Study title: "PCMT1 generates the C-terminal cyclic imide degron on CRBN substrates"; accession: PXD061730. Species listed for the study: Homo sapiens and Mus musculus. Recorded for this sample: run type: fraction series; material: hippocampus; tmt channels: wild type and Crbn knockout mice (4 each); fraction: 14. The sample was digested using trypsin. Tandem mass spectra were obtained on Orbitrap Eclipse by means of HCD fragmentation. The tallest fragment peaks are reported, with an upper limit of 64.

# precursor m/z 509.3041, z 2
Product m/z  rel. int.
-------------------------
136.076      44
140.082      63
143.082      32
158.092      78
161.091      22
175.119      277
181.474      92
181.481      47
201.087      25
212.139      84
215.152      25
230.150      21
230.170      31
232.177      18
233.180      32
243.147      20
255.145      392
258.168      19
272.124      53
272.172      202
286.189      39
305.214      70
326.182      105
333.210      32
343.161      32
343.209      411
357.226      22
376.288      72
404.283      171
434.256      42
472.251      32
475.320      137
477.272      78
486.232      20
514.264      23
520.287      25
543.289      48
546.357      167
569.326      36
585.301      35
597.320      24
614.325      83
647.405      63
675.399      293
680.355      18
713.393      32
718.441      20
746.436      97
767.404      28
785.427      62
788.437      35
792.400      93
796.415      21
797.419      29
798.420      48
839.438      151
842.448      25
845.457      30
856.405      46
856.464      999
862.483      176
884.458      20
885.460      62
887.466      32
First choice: (tmtpro)-VAAEAPR [0.99]
Formula: C38[13C]7H77N11[15N]2O13; Theoretical neutral mass: 1016.5939 Da; From protein: DENN domain-containing protein 11 (Dennd11, Q3UHG7); Position in protein: 42-48; Measured neutral mass: 1016.594 Da; Order not fixed by the main ion series: none
Peaks accounted for:
  143.082 int(AA)
  158.092 y1-NH3+
  175.119 y1+
  201.087 int(AE)
  255.145 y2-NH3+
  272.124 int(AAE)
  272.172 y2+
  305.214 tag ion
  326.182 y3-NH3+
  343.161 int(AAEA)
  343.209 y3+
  376.288 a1+
  404.283 b1+
  472.251 y4+
  475.320 b2+
  543.289 y5+
  546.357 b3+
  614.325 y6+
  647.405 a4+
  675.399 b4+
  718.441 a5+
  746.436 b5+